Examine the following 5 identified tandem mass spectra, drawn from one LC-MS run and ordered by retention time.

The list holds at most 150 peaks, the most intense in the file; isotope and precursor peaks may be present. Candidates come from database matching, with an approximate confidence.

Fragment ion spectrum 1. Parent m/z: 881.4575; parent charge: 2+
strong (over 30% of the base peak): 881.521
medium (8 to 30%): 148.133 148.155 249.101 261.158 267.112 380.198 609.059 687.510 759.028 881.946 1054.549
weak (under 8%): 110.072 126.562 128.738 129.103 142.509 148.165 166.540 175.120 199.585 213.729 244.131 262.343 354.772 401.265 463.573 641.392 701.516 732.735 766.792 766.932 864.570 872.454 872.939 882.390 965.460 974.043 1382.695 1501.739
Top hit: EHLQTVWEDHLINK
P(correct): 90%
Competing matches: none
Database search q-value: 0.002; Residues the ladder does not order: E1-H2, Q4-V6, W7-I12, N13-K14
Marked peaks: 267.112 (b2), 249.101 (b2-H2O), 1054.549 (y8), 380.198 (b3), 261.158 (y2), 872.454 (prec-H2O^2), 1382.695 (y11), 1501.739 (b12), 244.131 (y2-NH3), 872.939 (prec-NH3^2), 129.103 (y1-H2O), 110.072 (imm. H)

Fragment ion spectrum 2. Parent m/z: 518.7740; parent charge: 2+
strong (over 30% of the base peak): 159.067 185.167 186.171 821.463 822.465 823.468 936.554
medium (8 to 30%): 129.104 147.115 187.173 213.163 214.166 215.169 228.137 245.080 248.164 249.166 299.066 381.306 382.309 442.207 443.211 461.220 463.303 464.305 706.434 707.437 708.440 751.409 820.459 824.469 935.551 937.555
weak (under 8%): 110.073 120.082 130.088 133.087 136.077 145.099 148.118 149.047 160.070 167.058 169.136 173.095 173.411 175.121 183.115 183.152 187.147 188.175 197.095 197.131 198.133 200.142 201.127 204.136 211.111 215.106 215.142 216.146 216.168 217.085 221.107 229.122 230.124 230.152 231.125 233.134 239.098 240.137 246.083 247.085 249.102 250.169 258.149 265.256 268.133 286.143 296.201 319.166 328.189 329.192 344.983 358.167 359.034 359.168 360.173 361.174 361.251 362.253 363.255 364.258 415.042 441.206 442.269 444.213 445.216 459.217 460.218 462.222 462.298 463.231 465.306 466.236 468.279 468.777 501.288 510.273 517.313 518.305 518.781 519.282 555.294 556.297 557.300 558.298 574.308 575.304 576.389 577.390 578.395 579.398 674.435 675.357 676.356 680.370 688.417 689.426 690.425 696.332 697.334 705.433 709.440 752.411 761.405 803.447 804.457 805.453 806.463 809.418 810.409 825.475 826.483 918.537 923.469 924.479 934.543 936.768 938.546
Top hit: LNITEFDGK
P(correct): 90%
Competing matches: none
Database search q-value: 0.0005; Residues the ladder does not order: none
Marked peaks: 147.115 (y1), 228.137 (b2), 129.104 (y1-H2O), 696.332 (y6), 809.418 (y7), 130.088 (y1-NH3), 120.082 (imm. F), 923.469 (y8), 200.142 (a2), 466.236 (y4), 319.166 (y3), 211.111 (b2-NH3), 204.136 (y2), 697.334 (y6+i), 148.118 (y1+i), 442.269 (b4), 924.479 (y8+i)

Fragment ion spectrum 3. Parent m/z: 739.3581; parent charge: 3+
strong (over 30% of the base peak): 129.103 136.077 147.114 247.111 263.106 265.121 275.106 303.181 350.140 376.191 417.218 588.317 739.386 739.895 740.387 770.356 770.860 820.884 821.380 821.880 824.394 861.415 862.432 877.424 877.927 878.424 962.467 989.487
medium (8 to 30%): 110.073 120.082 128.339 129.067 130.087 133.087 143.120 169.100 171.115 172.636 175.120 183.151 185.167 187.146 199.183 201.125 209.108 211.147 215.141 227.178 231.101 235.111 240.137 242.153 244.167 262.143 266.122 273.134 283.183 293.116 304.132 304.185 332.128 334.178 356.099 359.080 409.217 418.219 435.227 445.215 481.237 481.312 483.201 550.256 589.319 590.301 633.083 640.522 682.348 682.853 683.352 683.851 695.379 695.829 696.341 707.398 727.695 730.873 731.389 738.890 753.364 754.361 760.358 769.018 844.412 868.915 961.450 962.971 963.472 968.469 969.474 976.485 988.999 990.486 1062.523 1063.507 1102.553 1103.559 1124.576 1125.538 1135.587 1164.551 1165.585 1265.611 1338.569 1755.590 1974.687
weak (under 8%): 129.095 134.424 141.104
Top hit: EYGILTGSMTTTHAYTADQR
P(correct): 99%
Competing matches: none
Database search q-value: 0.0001; Residues the ladder does not order: G7-T11, T16-D18
Marked peaks: 303.181 (y2), 265.121 (a2), 877.424 (y16^2), 136.077 (imm. Y), 820.884 (y15^2), 877.927 (y16^2+i), 275.106 (b2-H2O), 821.380 (y15^2+i), 878.424 (y16^2+2i), 770.356 (y14^2), 821.880 (y15^2+2i), 350.140 (b3), 824.394 (y7), 962.467 (y18^2), 770.860 (y14^2+i), 753.364 (y6), 175.120 (y1), 961.450 (y8), 963.472 (y18^2+2i), 590.301 (y5), 696.341 (y19^3), 332.128 (b3-H2O), 293.116 (b2), 868.915 (y16-NH3^2), 481.237 (y8^2), 445.215 (b4-H2O), 110.073 (imm. H), 754.361 (y6+i), 962.971 (y18^2+i), 304.185 (y2+i), 1062.523 (y9), 334.178 (internal YGI), 266.122 (a2+i)

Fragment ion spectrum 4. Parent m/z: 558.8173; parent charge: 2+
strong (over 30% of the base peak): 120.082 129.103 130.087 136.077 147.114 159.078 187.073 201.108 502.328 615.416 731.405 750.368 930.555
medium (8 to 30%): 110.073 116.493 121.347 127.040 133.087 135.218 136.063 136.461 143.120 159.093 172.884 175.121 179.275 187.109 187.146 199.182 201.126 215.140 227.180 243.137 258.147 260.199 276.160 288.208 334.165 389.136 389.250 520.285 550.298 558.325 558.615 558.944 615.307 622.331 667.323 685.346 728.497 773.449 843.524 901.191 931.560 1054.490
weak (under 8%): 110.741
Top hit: ASIDDLILEK
P(correct): 85%
Competing matches: something unlisted, probability 15%
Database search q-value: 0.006; Residues the ladder does not order: A1-S2, I3-D5
Marked peaks: 159.078 (b2), 147.114 (y1), 615.416 (y5), 129.103 (y1-H2O), 502.328 (y4), 130.087 (y1-NH3), 389.250 (y3), 615.307 (b6), 276.160 (y2), 258.147 (y2-H2O), 550.298 (prec-NH3^2)

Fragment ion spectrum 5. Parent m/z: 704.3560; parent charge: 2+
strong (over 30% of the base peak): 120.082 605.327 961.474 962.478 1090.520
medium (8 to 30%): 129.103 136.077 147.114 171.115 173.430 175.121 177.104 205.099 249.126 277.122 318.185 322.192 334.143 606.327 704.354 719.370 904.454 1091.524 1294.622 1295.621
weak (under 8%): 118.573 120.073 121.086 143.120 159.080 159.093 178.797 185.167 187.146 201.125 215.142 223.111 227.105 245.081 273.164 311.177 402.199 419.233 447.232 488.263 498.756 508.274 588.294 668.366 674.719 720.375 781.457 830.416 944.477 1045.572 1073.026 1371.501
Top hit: LGFEGGQNPWFR
P(correct): 99%
Competing matches: none
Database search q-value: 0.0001; Residues the ladder does not order: G6-Q7
Marked peaks: 961.474 (y8), 120.082 (imm. F), 605.327 (y4), 1090.520 (y9), 962.478 (y8+i), 1091.524 (y9+i), 175.121 (y1), 904.454 (y7), 719.370 (y5), 704.354 (prec^2), 318.185 (b3), 277.122 (internal FE), 177.104 (internal GF-CO), 606.327 (y4+i), 322.192 (y2), 334.143 (internal GFE), 205.099 (internal GF), 171.115 (b2), 249.126 (internal FE-CO), 1295.621 (y11+i), 1294.622 (y11), 720.375 (y5+i), 159.093 (imm. W), 508.274 (y3), 419.233 (a4), 447.232 (b4), 121.086 (imm. F+i), 143.120 (a2)

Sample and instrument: Peptides were produced with trypsin as the protease. MS/MS on Orbitrap Fusion, fragmentation by HCD.